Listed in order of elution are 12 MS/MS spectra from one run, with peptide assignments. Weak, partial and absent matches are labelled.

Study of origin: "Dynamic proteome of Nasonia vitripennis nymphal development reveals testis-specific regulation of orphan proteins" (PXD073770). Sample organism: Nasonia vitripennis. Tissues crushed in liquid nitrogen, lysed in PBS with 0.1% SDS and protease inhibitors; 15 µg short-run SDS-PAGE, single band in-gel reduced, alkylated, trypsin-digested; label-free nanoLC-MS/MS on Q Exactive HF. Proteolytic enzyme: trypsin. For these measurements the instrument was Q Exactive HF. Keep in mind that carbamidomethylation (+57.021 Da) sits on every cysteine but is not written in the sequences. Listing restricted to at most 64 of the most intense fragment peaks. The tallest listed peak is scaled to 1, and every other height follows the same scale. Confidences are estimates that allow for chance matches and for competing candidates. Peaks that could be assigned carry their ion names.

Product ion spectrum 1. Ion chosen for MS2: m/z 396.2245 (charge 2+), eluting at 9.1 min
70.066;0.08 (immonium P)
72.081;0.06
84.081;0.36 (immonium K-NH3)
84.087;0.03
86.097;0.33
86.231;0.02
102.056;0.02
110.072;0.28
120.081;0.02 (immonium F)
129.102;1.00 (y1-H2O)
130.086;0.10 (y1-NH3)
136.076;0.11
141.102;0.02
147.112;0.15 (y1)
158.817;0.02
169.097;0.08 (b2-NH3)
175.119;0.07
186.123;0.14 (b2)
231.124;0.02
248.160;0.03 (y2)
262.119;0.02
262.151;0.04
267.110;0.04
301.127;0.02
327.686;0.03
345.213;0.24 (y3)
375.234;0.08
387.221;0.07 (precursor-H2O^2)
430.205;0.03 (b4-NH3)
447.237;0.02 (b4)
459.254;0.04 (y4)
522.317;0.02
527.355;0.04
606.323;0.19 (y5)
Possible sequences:
1. GKFNPTK [0.99]
Modifications: none
Theoretical neutral mass: 790.4337 Da
Error: +0.9 ppm
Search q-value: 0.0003

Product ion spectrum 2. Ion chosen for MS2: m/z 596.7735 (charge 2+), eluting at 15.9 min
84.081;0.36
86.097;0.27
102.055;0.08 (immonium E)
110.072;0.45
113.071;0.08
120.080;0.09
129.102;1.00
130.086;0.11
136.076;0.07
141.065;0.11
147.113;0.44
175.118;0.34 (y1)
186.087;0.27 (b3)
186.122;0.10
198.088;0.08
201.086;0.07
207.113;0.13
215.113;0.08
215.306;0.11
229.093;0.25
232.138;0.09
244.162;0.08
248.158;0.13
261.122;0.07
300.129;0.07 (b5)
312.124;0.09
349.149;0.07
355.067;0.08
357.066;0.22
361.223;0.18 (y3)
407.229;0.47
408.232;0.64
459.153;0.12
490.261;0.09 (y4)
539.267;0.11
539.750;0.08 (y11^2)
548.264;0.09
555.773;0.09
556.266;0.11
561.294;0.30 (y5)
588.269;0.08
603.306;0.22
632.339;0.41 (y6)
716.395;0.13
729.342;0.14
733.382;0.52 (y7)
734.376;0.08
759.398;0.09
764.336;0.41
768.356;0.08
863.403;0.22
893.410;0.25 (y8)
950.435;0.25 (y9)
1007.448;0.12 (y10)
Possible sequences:
1. GGAGGCTAAESVR [0.99]
Modifications: only the fixed ones
Theoretical neutral mass: 1191.5302 Da
Error: +1.9 ppm
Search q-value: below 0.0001

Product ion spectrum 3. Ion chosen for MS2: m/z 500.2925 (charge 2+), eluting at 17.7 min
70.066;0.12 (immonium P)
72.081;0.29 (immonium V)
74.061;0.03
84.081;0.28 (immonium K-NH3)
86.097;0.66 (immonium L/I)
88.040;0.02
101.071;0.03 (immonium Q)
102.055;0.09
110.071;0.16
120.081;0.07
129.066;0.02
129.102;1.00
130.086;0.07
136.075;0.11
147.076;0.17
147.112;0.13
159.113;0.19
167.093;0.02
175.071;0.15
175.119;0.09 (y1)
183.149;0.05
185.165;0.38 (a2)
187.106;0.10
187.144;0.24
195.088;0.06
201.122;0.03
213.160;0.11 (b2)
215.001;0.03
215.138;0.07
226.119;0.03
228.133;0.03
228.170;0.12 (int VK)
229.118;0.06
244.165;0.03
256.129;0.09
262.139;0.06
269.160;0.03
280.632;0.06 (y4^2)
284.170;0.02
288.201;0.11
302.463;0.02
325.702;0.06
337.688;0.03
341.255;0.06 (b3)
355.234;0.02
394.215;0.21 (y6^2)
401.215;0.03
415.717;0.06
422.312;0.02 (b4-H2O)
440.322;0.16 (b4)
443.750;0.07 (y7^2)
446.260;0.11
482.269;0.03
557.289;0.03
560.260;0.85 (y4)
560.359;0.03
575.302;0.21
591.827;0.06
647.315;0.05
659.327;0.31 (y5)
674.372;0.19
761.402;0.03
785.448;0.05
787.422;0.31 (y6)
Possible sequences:
1. IVKVPCQR [0.95]
Modifications: only the fixed ones
Theoretical neutral mass: 998.5695 Da
Error: +0.9 ppm
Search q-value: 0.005

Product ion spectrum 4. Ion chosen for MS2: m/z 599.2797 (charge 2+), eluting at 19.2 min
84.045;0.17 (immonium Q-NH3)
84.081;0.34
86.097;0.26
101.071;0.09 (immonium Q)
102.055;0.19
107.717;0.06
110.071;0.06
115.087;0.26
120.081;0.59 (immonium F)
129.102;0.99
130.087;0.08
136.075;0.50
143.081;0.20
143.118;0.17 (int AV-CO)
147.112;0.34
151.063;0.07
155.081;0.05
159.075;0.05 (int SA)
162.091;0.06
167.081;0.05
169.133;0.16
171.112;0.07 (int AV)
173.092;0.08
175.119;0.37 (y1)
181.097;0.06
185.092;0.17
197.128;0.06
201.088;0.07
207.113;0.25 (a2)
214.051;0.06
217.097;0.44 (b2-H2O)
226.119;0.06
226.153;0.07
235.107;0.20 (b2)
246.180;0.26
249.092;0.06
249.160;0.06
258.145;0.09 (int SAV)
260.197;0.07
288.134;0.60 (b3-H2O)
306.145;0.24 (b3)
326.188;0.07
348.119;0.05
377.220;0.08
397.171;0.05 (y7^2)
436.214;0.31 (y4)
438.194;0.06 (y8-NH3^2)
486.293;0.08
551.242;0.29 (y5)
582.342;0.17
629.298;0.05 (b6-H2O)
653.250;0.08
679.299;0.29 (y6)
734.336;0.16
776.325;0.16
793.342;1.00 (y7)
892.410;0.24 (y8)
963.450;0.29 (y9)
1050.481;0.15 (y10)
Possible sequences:
1. FSAVNQDSSSR [0.99]
Modifications: none
Theoretical neutral mass: 1196.5422 Da
Error: +2.2 ppm
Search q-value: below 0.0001

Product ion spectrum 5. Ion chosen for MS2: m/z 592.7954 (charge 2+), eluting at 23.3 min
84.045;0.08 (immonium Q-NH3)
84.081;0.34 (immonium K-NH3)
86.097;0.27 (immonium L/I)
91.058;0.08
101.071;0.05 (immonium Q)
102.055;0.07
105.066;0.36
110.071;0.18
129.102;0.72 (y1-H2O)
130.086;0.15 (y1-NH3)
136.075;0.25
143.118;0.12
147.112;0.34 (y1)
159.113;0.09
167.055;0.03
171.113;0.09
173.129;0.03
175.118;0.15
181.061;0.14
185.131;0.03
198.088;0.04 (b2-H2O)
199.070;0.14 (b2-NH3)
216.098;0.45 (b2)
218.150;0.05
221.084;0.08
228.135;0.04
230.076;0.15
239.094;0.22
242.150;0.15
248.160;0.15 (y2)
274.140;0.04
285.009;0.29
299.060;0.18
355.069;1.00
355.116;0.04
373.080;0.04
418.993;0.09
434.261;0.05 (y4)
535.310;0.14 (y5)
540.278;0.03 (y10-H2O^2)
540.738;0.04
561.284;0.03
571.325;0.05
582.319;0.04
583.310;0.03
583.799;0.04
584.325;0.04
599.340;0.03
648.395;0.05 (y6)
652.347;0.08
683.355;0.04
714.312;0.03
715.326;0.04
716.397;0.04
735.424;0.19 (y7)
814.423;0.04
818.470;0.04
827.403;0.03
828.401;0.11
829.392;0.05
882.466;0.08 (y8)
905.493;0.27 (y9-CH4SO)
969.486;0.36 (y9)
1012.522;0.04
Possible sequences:
1. SQSM[Oxidation]SLTSVTK [0.99]
Modifications: oxidation on M4
Theoretical neutral mass: 1183.5755 Da
Error: +0.7 ppm
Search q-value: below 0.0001

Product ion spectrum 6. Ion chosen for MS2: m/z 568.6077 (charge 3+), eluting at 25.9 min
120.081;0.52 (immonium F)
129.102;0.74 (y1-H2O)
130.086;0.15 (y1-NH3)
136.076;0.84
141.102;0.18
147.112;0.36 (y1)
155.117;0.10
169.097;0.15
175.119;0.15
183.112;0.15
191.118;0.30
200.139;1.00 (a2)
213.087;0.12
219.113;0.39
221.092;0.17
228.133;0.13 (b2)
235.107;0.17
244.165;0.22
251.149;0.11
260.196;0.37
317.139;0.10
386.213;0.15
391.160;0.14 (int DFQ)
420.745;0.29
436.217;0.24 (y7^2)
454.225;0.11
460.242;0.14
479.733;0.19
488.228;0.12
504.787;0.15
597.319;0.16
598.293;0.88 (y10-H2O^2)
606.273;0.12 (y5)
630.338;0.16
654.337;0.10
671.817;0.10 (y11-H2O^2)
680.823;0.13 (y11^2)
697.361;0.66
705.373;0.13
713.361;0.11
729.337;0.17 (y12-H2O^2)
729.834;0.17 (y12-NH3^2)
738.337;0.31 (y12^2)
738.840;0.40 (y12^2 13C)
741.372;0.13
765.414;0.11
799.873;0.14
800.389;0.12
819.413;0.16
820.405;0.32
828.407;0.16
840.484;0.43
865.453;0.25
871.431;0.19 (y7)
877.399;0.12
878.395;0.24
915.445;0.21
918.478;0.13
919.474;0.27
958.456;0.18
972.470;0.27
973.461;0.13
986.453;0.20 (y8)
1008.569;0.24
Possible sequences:
1. NIDFQVDHKSENEK at M+1 [0.80]

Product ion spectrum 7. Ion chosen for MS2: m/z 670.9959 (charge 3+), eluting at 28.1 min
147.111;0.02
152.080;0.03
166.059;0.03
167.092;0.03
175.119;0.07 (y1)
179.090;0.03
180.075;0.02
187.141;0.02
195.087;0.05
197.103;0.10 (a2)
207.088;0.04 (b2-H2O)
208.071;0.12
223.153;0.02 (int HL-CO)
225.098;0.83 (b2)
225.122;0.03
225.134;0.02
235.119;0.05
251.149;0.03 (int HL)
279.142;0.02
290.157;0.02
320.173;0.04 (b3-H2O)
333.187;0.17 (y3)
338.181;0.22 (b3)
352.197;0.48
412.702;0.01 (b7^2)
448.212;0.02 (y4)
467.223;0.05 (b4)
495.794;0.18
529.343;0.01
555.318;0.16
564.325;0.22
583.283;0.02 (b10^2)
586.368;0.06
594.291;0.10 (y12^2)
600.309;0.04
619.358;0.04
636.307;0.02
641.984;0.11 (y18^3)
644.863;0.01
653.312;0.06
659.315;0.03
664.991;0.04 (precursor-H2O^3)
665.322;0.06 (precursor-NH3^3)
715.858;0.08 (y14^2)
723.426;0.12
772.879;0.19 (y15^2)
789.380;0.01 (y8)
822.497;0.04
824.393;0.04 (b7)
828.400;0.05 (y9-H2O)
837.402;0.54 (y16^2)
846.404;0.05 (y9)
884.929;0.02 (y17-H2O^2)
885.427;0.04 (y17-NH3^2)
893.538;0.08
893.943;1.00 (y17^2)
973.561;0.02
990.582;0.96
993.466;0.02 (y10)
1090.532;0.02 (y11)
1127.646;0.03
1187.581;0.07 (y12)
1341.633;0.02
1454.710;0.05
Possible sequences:
1. SHLENSRPPFGGGQVDSAR [0.99]
Modifications: none
Theoretical neutral mass: 2009.9667 Da
Error: -0.4 ppm
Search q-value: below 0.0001

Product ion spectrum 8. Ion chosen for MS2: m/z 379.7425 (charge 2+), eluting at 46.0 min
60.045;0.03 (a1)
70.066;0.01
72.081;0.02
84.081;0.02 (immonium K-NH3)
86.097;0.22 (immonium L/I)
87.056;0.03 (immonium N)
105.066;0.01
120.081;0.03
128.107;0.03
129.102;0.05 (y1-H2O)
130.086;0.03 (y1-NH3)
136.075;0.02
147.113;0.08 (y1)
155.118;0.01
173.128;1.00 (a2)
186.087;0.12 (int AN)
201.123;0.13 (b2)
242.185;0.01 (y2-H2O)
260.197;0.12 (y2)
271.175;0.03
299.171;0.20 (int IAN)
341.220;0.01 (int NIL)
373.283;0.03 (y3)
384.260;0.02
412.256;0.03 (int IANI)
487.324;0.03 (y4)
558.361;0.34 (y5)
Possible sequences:
1. SIANILK [0.99]
Modifications: none
Theoretical neutral mass: 757.4698 Da
Error: +0.9 ppm
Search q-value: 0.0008

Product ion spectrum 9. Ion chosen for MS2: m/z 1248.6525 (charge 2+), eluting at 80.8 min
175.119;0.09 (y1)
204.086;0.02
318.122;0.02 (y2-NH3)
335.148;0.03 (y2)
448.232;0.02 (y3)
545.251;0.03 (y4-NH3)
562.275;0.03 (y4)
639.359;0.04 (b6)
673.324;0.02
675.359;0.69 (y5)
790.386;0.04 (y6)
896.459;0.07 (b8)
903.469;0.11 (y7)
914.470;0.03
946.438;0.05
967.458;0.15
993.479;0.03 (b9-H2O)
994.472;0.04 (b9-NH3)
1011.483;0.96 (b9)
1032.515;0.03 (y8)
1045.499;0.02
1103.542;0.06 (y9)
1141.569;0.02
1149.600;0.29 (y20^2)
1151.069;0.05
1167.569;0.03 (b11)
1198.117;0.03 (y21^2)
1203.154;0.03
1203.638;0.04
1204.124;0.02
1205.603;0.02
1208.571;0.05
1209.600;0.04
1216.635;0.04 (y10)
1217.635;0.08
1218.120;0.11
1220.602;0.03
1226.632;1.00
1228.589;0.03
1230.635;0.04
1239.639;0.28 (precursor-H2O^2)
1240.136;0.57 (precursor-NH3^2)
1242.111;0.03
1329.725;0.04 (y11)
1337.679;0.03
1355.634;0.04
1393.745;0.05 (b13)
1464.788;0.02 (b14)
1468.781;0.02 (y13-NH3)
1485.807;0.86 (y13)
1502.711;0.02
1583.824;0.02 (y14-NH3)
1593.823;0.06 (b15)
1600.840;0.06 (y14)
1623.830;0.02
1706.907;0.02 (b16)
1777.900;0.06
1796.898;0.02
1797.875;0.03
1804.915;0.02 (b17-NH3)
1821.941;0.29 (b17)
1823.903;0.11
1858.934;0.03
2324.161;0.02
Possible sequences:
1. TPGLNRQEDGVLIAEIDLNLCR [0.99]
Modifications: only the fixed ones
Theoretical neutral mass: 2495.2802 Da
Error: +4.1 ppm
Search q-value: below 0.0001

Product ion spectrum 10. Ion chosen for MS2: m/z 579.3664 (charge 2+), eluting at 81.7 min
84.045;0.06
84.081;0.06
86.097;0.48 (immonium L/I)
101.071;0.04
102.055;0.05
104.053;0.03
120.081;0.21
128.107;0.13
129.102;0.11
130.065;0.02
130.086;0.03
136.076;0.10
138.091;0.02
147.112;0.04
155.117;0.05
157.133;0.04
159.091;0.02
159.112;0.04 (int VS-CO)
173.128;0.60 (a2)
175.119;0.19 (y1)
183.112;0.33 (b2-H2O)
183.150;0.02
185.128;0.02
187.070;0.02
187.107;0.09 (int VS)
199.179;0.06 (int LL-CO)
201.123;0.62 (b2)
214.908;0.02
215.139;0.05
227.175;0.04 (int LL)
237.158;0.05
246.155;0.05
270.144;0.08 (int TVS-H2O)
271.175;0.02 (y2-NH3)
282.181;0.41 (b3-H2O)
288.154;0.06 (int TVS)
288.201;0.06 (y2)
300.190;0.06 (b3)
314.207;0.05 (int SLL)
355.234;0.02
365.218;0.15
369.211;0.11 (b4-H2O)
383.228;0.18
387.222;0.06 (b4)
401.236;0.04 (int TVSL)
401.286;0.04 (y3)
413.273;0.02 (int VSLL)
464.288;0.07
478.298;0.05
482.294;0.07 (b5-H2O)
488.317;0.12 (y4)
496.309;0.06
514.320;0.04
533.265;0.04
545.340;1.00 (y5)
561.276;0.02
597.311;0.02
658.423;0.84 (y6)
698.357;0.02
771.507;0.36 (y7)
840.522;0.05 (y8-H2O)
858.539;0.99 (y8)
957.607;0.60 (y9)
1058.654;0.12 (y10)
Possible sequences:
1. VTVSLLGSLIR [0.99]
Modifications: none
Theoretical neutral mass: 1156.7180 Da
Error: +0.2 ppm
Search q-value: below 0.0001

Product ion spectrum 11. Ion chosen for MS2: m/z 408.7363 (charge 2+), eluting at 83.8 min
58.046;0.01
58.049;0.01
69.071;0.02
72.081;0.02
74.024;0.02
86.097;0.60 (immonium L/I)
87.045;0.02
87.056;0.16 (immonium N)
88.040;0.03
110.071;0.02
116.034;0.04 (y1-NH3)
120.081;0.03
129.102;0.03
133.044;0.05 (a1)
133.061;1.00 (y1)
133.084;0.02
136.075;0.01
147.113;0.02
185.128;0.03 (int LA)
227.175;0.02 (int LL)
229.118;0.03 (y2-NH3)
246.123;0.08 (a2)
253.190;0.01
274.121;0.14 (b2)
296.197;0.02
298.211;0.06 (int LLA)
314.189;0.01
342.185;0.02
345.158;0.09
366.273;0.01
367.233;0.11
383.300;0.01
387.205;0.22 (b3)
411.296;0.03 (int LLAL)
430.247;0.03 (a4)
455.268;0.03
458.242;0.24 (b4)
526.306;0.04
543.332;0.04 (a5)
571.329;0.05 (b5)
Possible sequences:
1. CLLALIN [0.90]
Modifications: only the fixed ones
Theoretical neutral mass: 815.4575 Da
Error: +0.7 ppm
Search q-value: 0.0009

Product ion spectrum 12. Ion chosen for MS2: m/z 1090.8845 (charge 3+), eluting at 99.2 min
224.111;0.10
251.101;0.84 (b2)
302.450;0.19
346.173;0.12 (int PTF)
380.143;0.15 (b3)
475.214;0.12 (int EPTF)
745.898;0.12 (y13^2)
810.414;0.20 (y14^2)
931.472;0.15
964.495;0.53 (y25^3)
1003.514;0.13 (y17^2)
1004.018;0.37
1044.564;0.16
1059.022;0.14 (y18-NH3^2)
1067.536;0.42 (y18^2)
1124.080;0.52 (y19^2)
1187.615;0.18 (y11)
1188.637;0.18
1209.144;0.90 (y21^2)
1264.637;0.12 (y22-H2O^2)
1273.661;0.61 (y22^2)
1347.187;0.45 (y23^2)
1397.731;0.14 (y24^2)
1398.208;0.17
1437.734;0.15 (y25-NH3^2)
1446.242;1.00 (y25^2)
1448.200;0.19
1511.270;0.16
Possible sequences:
1. SYEPTFEGLIQSWIERFPSSNVSENLLK [0.90]
Modifications: none
Theoretical neutral mass: 3269.6245 Da
Error: +2.2 ppm
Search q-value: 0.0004